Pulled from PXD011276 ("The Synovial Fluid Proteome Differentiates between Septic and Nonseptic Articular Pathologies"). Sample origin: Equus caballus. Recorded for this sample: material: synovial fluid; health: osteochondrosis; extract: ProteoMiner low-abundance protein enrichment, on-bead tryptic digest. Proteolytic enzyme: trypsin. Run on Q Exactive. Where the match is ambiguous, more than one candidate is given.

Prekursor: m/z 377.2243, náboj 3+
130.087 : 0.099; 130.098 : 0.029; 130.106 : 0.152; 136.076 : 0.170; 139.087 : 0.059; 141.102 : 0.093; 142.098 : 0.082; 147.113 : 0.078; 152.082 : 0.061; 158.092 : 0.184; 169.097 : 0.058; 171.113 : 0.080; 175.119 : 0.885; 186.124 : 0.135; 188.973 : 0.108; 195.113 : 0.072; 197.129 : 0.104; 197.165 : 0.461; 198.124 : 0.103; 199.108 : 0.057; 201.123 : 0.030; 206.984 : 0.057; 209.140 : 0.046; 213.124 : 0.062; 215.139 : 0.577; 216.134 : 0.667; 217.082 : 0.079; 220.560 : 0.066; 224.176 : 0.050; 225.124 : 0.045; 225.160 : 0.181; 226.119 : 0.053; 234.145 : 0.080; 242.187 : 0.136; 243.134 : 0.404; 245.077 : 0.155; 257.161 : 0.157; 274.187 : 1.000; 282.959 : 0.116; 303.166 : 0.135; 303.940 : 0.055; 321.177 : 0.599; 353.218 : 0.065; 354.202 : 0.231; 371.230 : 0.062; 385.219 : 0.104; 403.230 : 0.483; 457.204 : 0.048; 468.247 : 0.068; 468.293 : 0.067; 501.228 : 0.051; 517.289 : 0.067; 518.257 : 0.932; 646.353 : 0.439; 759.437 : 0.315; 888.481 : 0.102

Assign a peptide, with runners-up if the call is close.
KIELKDEVR (confidence 99%)

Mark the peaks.
y2: 274.187
y4: 518.257
y1: 175.119
int IE-CO: 215.139
y3: 403.230
y5: 646.353
int IE: 243.134
y6: 759.437
b3-NH3: 354.202
y1-NH3: 158.092
b2-NH3: 225.160
y2-NH3: 257.161
int DE: 245.077
b2: 242.187
y3-H2O: 385.219
y7: 888.481
b4-NH3++: 234.145
int DE-CO: 217.082
b3-H2O: 353.218
b3: 371.230
y4-NH3: 501.228
b2-H2O: 224.176
int IE-H2O: 225.124

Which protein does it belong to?
Apolipoprotein B (APOB, A0A3Q2HRX3), residues 528 to 536.

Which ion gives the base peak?
m/z 274.187 is assigned as y2, that is, the last 2 residues (VR), charge 1+.